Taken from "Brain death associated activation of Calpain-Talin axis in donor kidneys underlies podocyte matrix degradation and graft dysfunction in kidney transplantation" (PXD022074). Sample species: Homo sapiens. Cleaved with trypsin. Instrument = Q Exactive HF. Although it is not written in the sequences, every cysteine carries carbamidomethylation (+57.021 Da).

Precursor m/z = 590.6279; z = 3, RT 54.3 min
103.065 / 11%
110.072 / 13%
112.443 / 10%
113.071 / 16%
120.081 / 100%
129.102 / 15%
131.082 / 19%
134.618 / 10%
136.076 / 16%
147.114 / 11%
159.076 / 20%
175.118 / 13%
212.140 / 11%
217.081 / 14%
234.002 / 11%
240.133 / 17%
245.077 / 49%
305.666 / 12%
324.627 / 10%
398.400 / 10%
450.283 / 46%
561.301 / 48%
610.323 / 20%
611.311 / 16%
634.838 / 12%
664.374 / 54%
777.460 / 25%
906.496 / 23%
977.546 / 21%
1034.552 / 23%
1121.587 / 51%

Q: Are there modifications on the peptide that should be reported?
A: Negative.

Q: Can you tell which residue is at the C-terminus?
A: R, arginine.

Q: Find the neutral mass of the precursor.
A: 1768.862 Da, where the mass equals 3 times (m/z − 1.00728).

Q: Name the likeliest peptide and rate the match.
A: GTVDEFSGAEIVDKFR [99%]

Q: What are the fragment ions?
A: imm. F = 120.081, a2 = 131.082, b2 = 159.076, y1 = 175.118, internal DE-CO = 217.081, b3-H2O = 240.133, internal DE = 245.077, y3 = 450.283, y10²⁺ = 561.301, y11²⁺ = 634.838, y5 = 664.374, y6 = 777.460, y7 = 906.496, y8 = 977.546, y9 = 1034.552, y10 = 1121.587